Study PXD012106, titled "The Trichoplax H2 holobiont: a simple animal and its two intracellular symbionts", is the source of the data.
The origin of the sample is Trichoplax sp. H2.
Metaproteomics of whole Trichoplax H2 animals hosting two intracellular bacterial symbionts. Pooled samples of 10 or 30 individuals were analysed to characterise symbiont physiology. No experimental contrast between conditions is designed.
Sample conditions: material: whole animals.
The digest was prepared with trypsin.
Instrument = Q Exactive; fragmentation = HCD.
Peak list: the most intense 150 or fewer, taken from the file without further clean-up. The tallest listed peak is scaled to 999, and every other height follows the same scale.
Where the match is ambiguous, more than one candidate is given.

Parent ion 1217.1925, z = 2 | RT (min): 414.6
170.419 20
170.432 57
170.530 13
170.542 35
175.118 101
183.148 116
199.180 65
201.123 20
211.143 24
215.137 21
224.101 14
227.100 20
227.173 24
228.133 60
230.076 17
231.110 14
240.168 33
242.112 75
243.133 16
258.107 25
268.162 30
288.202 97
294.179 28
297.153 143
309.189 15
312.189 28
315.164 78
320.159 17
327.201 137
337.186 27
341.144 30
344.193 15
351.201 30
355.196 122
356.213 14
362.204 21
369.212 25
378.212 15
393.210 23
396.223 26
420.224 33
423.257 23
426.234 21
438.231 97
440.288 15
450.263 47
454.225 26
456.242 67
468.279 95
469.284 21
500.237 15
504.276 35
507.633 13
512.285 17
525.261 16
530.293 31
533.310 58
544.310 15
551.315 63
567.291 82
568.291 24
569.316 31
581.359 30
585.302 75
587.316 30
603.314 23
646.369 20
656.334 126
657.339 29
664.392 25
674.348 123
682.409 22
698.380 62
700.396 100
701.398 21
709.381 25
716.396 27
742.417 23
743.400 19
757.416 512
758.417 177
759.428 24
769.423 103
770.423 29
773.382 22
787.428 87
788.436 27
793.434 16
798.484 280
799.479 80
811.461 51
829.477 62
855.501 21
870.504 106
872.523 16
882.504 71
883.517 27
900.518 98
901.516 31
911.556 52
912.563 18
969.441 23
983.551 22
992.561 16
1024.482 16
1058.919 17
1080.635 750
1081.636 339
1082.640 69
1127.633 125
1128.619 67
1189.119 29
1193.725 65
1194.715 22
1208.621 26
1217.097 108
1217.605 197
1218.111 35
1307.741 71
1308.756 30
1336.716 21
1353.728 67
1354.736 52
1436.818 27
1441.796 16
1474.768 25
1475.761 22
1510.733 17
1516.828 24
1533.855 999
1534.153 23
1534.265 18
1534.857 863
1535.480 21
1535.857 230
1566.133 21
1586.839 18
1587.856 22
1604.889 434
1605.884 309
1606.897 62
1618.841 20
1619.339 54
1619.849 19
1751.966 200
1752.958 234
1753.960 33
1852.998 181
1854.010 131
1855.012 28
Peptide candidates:
#1 LISGPITFAPENIPLIGPVSELR (0.99)
Mods: none; Formula: C113H185N27O32; Monoisotopic mass: 2432.3679 Da; Mass error: +1.0 ppm; Intensity explained: 67%; Cleavages seen: 15 of 22; From protein: Dimethylglycine dehydrogenase (TRIADDRAFT_54121, B3RR61); Location: 389-411; Order not fixed by the main ion series: S3-P5, E11-N12, P14-L15, P18-V19, S20-E21
Peak identities: 175.12 y1, 183.15 int(PI-28), 199.18 a2, 201.12 int(IS), 211.14 int(PI), 215.14 int(IT), 224.10 int(SGP-18), 227.10 int(PE), 227.17 b2, 228.13 int(NI), 242.11 int(SGP), 243.13 int(EL), 268.16 int(GPI), 288.20 y2, 294.18 int(PIT-18), 312.19 int(PIT), 320.16 int(TFA), 341.14 int(PEN), 344.19 int(ITF-18), 355.20 int(ISGP), 362.20 int(ITF), 369.21 int(GPIT), 440.29 a5, 450.26 b5-18, 454.23 int(PENI), 468.28 b5, 469.28 b5 13C, 504.28 y4, 530.29 int(PITFA), 581.36 b6, 664.39 b7-18, 682.41 b7, 700.40 y6, 701.40 y6 13C, 757.42 y7, 758.42 y7 13C, 811.46 b8-18, 829.48 b8, 870.50 y8, 872.52 a9, 882.50 b9-18, 900.52 b9, 901.52 b9 13C, 983.55 y18^2, 1080.64 y10, 1081.64 y10 13C, 1082.64 y10 13C2, 1193.73 y11, 1336.72 b13-17, 1353.73 b13, 1354.74 b13 13C, 1436.82 y13, 1516.83 y14-17, 1533.86 y14, 1534.86 y14 13C, 1535.86 y14 13C2, 1587.86 y15-17, 1604.89 y15, 1605.88 y15 13C, 1606.90 y15 13C2, 1751.97 y16, 1752.96 y16 13C, 1753.96 y16 13C2, 1853.00 y17, 1854.01 y17 13C, 1855.01 y17 13C2